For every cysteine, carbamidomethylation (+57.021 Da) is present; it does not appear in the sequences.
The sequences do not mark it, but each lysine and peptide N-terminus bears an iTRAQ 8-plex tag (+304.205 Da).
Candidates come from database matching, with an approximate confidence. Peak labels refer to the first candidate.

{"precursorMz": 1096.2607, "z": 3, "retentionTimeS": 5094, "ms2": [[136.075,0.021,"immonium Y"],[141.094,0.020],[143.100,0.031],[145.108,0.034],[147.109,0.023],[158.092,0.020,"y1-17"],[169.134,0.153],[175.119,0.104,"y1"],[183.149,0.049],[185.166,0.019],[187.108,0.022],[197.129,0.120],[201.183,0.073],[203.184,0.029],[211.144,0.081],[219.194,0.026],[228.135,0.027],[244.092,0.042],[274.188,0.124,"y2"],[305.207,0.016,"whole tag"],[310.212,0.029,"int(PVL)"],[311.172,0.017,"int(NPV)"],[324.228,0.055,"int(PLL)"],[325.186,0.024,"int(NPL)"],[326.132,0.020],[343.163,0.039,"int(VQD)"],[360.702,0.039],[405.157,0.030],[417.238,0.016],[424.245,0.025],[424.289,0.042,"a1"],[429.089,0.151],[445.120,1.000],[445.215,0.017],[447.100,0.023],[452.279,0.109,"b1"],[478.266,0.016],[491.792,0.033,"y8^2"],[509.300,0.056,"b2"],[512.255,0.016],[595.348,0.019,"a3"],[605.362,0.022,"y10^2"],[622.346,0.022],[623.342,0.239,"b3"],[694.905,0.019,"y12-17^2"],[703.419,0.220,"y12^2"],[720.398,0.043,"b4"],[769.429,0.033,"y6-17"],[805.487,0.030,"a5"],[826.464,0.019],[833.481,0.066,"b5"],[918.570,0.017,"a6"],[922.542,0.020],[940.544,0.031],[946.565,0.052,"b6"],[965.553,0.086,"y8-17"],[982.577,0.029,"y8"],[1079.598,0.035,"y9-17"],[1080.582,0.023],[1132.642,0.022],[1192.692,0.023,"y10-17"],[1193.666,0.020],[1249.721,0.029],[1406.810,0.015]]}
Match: FGNPLLVQDVESYDPVLNPVLNREVR (fairly high, 90%)
Modified residues: only the fixed ones; Bonds covered: 11 of 25; Precursor neutral mass: 3285.760 Da

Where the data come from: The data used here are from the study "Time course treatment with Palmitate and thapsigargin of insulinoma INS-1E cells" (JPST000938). Biological source: Rattus rattus. Rat INS-1E insulinoma cells were treated with palmitate or thapsigargin over a time course (0, 4, 16, 24 h) in biological duplicate, each set labelled with iTRAQ 8-plex. The study maps the beta-cell proteome response to lipotoxicity and ER stress. The sample: material: INS-1E insulinoma cells; strain: INS-1E. Enzyme used for proteolysis: trypsin. Spectra from LTQ Orbitrap Velos, fragmentation method HCD.